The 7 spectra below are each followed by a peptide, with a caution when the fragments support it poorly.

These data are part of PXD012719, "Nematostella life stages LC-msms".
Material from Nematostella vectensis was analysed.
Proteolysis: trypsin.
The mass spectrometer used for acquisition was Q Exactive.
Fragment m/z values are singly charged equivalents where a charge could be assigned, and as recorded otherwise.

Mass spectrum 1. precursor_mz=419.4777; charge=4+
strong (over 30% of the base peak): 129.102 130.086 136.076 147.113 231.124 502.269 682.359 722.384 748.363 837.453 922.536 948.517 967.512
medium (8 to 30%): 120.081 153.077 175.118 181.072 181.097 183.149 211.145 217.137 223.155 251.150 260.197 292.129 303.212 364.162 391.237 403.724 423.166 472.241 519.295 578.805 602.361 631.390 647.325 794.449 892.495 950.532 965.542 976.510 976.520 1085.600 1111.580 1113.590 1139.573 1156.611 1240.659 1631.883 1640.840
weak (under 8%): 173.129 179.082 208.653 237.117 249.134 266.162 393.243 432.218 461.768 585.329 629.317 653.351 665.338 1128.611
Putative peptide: [+43.0058]-HLSHKHPLYQMLK [0.80]
Peak labels: [(129.10, "y1-18"), (130.09, "y1-17"), (136.08, "imm(Y)"), (147.11, "y1"), (153.08, "a1"), (181.07, "b1"), (260.20, "y2"), (266.16, "a2"), (391.24, "y3"), (423.17, "internal YQM"), (432.22, "b7-17^2"), (502.27, "y4-17"), (519.30, "y4"), (578.81, "b9^2"), (629.32, "b5-17"), (665.34, "y5-17"), (682.36, "y5"), (892.50, "y7"), (976.51, "b8-17"), (1128.61, "a9"), (1139.57, "b9-17"), (1156.61, "b9")]

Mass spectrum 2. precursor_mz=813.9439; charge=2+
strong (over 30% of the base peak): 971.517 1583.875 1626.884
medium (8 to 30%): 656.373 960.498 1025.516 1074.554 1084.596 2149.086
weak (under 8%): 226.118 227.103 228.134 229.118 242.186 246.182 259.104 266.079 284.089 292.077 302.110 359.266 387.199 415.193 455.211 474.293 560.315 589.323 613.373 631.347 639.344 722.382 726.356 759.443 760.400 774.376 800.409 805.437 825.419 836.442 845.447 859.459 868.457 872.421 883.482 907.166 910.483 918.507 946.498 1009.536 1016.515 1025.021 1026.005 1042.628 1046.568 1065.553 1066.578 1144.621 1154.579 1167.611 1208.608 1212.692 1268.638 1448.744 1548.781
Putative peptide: [+43.0058]-SGNLKIPDWVDLVK [0.85]
Elemental formula: C74H119N19O22 | Matched intensity: 52% | Residues the ladder does not order: S1-N3, P7-D8, W9-V10, V13-K14
Peak labels: [(246.18, "y2"), (302.11, "b3"), (359.27, "y3"), (387.20, "a4"), (415.19, "b4"), (474.29, "y4"), (639.34, "b6-17"), (656.37, "b6"), (759.44, "y6"), (805.44, "p-17^2"), (868.46, "b8"), (971.52, "y8"), (1066.58, "y9-18"), (1084.60, "y9"), (1212.69, "y10"), (1268.64, "b11"), (1626.88, "p")]

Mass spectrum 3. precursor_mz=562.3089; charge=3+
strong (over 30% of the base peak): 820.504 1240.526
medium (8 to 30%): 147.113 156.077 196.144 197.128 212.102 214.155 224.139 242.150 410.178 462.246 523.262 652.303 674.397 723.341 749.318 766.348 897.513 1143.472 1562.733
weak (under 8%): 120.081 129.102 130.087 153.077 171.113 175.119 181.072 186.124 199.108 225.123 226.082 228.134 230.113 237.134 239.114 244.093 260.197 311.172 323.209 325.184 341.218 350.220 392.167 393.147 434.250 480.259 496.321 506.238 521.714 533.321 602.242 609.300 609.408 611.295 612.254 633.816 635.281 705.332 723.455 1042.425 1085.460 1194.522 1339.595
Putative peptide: [+43.0058]-HTQIENVPNLHVIK [0.90]
Elemental formula: C74H121N23O22 | Matched intensity: 46% | Residues the ladder does not order: T2-Q3, H11-V12
Peak labels: [(129.10, "y1-18"), (130.09, "y1-17"), (147.11, "y1"), (153.08, "a1"), (181.07, "b1"), (260.20, "y2"), (311.17, "internal NVP"), (325.18, "internal PNL"), (350.22, "internal LHV"), (392.17, "b3-18"), (393.15, "b3-17"), (410.18, "b3"), (462.25, "internal PNLH"), (496.32, "y4"), (506.24, "b4-17"), (523.26, "b4"), (609.41, "y5"), (635.28, "b5-17"), (652.30, "b5"), (674.40, "internal PNLHVI"), (723.46, "y6"), (749.32, "b6-17"), (766.35, "b6"), (820.50, "y7")]

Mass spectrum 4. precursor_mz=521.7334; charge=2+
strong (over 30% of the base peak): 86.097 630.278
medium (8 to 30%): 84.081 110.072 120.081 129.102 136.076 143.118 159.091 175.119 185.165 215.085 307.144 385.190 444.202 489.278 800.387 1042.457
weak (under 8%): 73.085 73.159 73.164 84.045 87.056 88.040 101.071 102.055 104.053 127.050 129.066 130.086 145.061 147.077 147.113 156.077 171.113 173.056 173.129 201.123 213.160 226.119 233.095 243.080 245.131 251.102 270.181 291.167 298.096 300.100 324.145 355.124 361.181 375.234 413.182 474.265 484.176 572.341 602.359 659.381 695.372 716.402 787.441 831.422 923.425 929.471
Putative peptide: C[+39.9949]VGIWHC[+57.0215]K [0.75]
Peak labels: [(84.08, "imm(K-17)"), (86.10, "imm(L/I)"), (110.07, "imm(H)"), (129.10, "y1-18"), (130.09, "y1-17"), (143.12, "internal GI-28"), (147.11, "y1"), (159.09, "imm(W)"), (171.11, "internal GI"), (215.09, "a2"), (243.08, "b2"), (270.18, "internal VGI"), (298.10, "internal HC[+57.0215]"), (300.10, "b3"), (307.14, "y2"), (324.15, "internal WH"), (385.19, "a4"), (413.18, "b4"), (444.20, "y3"), (484.18, "internal WHC[+57.0215]"), (630.28, "y4"), (800.39, "y6"), (1042.46, "p")]

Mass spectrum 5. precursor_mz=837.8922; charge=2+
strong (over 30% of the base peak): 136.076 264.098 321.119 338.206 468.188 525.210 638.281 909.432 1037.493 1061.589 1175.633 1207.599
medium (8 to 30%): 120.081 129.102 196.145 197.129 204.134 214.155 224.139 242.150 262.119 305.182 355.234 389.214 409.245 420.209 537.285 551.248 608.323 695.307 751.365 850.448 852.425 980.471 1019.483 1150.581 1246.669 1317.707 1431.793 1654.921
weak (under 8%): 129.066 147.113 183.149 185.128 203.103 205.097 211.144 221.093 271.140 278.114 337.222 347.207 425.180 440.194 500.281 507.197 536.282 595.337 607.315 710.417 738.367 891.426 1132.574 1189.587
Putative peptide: [+43.0058]-GYGFGLGAGTLSMDTGK [0.90]
Elemental formula: C72H111N19O25S | Matched intensity: 47% | Residues the ladder does not order: G1-Y2, L6-G7, G9-T10, L11-S12
Peak labels: [(120.08, "imm(F)"), (129.07, "internal GA"), (129.10, "y1-18"), (136.08, "imm(Y)"), (147.11, "y1"), (204.13, "y2"), (205.10, "internal GF"), (221.09, "internal YG"), (242.15, "internal LGA"), (262.12, "internal GFG"), (264.10, "b2"), (305.18, "y3"), (321.12, "b3"), (420.21, "y4"), (425.18, "internal YGFG"), (440.19, "a4"), (468.19, "b4"), (507.20, "b5-18"), (525.21, "b5"), (551.25, "y5"), (751.37, "y7"), (891.43, "y9-18"), (909.43, "y9"), (980.47, "y10"), (1132.57, "y12-18"), (1150.58, "y12"), (1189.59, "y13-18"), (1207.60, "y13")]

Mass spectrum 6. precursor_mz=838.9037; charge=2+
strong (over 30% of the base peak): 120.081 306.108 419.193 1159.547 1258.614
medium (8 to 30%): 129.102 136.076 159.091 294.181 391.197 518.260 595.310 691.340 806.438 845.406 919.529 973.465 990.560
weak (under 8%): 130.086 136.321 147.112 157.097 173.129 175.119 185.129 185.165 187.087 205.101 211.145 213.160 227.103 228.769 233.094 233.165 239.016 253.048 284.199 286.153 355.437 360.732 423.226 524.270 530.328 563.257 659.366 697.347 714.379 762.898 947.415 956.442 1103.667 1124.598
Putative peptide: [+43.0058]-DFIVWQSYATEFK [0.85]
Elemental formula: C80H109N17O23 | Matched intensity: 77% | Residues the ladder does not order: D1-F2, S7-Y8
Peak labels: [(120.08, "imm(F)"), (129.10, "y1-18"), (130.09, "y1-17"), (136.08, "imm(Y)"), (147.11, "y1"), (159.09, "imm(W)"), (185.17, "internal IV-28"), (213.16, "internal IV"), (286.15, "internal VW"), (294.18, "y2"), (306.11, "b2"), (391.20, "a3"), (419.19, "b3"), (423.23, "y3"), (518.26, "b4"), (524.27, "y4"), (595.31, "y5"), (845.41, "y7"), (956.44, "y8-17"), (973.47, "y8"), (1159.55, "y9"), (1258.61, "y10")]

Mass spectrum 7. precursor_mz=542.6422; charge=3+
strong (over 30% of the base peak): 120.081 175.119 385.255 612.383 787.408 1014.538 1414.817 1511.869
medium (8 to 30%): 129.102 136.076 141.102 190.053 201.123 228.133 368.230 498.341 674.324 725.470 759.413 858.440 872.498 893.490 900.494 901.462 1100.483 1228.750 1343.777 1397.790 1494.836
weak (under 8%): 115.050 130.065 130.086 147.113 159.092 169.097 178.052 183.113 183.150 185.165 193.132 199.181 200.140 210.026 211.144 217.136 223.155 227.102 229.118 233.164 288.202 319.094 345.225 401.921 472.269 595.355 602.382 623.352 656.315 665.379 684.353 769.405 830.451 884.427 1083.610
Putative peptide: [+43.0058]-APADRFSLLNLPLR [0.80]
Peak labels: [(115.05, "b1"), (120.08, "imm(F)"), (141.10, "internal PA-28"), (169.10, "internal PA"), (175.12, "y1"), (183.11, "internal SL-18"), (183.15, "internal LP-28"), (193.13, "y3^2"), (200.14, "internal LN-28"), (201.12, "internal SL"), (211.14, "internal LP"), (228.13, "internal LN"), (288.20, "y2"), (368.23, "y3-17"), (385.26, "y3"), (498.34, "y4"), (595.36, "y5-17"), (612.38, "y5"), (674.32, "internal PADRFS"), (725.47, "y6"), (884.43, "b8-17"), (1014.54, "b9"), (1228.75, "y10"), (1343.78, "y11"), (1397.79, "y12-17"), (1414.82, "y12"), (1494.84, "y13-17"), (1511.87, "y13")]